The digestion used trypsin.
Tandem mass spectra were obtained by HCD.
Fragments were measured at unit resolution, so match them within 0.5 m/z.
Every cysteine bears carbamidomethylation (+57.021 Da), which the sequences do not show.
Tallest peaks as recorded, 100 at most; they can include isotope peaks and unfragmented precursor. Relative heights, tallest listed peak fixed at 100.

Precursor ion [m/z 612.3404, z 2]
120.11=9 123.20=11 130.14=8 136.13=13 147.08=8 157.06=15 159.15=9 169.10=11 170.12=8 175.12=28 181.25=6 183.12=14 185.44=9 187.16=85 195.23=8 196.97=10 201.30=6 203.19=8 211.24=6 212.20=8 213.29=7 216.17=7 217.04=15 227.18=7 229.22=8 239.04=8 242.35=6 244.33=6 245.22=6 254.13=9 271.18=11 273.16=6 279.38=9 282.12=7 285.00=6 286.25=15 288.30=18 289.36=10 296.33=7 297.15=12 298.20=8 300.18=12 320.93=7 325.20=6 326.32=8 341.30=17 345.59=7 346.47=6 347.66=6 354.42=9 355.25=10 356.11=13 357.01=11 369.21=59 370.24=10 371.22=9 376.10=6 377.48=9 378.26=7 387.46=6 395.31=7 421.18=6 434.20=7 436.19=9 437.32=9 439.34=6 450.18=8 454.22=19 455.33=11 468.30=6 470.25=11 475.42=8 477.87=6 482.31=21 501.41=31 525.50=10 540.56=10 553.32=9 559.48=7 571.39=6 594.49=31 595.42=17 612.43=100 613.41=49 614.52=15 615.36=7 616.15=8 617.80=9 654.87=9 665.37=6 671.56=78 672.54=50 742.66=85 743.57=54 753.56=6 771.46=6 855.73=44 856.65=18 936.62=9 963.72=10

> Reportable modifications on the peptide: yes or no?
Yes, record cyclisation to pyroglutamate on the N-terminus.

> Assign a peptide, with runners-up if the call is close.
(-17.03)-QAGEIAGLNVLR
Certainty: 0.99
Close rivals: nothing close

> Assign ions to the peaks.
y7 = 742.66, y6 = 671.56, b4 = 369.21, y8 = 855.73, y4 = 501.41, y1 = 175.12, b5 = 482.31, y2 = 288.30, y8 M+1 = 856.65, a4 = 341.30, y5 = 614.52, b2 = 183.12, b4 M+1 = 370.24, b6 = 553.32, b10 = 936.62, a3 = 212.20, y5 M+1 = 615.36, y3 = 387.46

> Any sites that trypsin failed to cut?
None.

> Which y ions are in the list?
y1, y2, y3, y4, y5, y6, y7 and y8.